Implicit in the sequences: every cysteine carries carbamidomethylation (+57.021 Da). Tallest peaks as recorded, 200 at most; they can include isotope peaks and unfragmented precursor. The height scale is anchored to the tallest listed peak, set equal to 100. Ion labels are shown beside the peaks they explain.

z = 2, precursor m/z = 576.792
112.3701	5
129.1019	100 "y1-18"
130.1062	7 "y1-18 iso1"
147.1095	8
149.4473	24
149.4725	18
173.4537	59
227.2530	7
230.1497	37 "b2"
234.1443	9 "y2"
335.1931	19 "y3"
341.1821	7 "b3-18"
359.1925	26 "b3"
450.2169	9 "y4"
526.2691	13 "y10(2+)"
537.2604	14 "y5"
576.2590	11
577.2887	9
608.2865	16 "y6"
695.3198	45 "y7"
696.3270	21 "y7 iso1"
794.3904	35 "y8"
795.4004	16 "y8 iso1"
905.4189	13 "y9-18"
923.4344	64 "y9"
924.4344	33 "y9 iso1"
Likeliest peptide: TKEVSASDTSK (confident, 99%)
Backbone bonds with an ion: 9 of 10 | Order not fixed by the main ion series: S10-K11

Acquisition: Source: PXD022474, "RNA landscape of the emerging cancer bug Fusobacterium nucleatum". This one is from Fusobacterium nucleatum subsp. nucleatum ATCC 23726. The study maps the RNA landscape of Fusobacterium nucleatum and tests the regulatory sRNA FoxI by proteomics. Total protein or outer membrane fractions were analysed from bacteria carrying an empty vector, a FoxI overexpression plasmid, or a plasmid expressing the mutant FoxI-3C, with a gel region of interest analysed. Sample conditions: strain: ATCC 23726. The proteins had been digested by trypsin. Instrument: Orbitrap Fusion, HCD.